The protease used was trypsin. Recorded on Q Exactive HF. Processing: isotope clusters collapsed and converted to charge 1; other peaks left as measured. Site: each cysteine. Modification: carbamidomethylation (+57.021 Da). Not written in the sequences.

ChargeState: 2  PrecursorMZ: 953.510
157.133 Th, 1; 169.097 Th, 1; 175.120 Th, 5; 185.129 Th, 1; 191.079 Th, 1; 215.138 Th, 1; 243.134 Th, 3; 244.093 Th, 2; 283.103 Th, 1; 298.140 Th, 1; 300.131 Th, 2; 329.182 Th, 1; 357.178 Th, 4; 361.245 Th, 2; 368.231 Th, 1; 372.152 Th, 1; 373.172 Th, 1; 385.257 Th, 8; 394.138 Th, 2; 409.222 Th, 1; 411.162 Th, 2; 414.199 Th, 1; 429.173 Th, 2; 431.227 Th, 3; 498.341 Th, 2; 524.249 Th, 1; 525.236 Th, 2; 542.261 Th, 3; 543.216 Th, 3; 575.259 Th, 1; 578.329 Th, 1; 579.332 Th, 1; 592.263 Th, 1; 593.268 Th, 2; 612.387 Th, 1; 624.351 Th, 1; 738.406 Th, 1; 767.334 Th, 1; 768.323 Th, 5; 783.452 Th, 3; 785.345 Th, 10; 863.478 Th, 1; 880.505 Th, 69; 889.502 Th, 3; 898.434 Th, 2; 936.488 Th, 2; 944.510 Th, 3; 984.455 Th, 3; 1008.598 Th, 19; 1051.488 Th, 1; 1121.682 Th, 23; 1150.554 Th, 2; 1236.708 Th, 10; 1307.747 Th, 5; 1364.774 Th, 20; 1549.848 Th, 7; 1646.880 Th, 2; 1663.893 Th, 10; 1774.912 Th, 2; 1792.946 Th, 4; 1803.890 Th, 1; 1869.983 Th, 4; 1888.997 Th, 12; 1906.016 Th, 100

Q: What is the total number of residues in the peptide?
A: A total of 18 residues.

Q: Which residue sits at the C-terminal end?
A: Arginine, symbol R.

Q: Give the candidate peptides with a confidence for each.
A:
1. IENGQGADIKPGNNLPLR	confident

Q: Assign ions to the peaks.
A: y1 175.120; a2 215.138; b2 243.134; EN internal 244.093; NGQ internal 300.131; a3 329.182; b3 357.178; y3-NH3 368.231; QGAD internal 372.152; y3 385.257; b4 414.199; ENGQ internal 429.173; y4 498.341; b5-H2O 524.249; b5-NH3 525.236; b5 542.261; y5 612.387; y14-NH3++ 738.406; b8-H2O 767.334; b8-NH3 768.323; y7 783.452; b8 785.345; y8-NH3 863.478; y8 880.505; b9 898.434; parent-H2O++ 944.510; y9 1008.598; y10 1121.682; y11 1236.708; y12 1307.747; y13 1364.774; y15 1549.848; y16-NH3 1646.880; y16 1663.893; y17-H2O 1774.912; y17 1792.946; parent 1906.016

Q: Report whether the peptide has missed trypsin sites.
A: Zero missed sites.